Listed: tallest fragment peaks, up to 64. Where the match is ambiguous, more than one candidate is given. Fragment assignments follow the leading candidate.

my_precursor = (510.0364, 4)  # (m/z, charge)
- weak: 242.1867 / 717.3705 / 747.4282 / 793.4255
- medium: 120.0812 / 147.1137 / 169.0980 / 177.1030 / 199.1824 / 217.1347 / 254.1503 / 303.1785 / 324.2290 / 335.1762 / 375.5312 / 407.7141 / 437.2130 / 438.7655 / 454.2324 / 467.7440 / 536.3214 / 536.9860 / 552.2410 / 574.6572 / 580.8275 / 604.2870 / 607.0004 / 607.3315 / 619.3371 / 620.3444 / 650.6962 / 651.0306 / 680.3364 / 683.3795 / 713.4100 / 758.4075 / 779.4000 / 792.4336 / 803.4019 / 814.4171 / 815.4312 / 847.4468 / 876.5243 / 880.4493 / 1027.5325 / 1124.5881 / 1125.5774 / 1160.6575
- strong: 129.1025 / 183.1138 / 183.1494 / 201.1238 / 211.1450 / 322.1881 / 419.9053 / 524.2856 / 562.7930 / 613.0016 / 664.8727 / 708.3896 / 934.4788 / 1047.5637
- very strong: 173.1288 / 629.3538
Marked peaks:
| m/z | ion |
|---|---|
| 322.1881 | y_2 +FR |
| 437.2130 | y_3 +D |
| 552.2410 | y_4 +D |
| 680.3364 | y_5 +K |
| 779.4000 | y_6 +V |
| 880.4493 | y_7 +T |
| 1027.5325 | y_8 +F |
| 1124.5881 | y_9 +P |
| 562.7930 | y_9^2 |
| 375.5312 | y_9^3 |
| 619.3371 | y_10^2 +I |
| 683.3795 | y_11^2 +K |
| 747.4282 | y_12^2 +K |
| 536.3214 | y_13^3 +L |
| 574.6572 | y_14^3 +D |
| 613.0016 | y_15^3 +D |
| 650.6962 | y_16^3 +L |
| 201.1238 | b_2 +SL |
| 183.1138 | b_2-H2O |
| 792.4336 | b_14-NH3^2 |
| 173.1288 | a_2 |
| 120.0812 | immonium F |
| 651.0306 | y_16^3 iso1 |
Proposed sequence: SLDDLKKIPFTVKDDFR (good)
Mods: none
Mass error: +10.9 ppm
Intensity explained: 39%
Bond coverage: 15 of 16
Precursor neutral mass: 2036.116 Da
Residues whose order the peaks leave open: F16-R17

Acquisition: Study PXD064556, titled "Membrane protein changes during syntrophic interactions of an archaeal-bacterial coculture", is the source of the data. Species listed for the study: Nitratidesulfovibrio vulgaris str. Hildenborough and Methanococcus maripaludis S2. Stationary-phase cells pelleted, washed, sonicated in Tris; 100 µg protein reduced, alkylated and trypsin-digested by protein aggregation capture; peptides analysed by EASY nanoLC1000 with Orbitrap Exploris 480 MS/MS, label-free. Recorded for this sample: treatment: monoculture; material: whole cells; medium: CCMA medium, anaerobic, 37 °C; time: stationary phase. The digest was prepared with trypsin. The mass spectrometer used was Orbitrap Exploris 480, with HCD as the fragmentation method.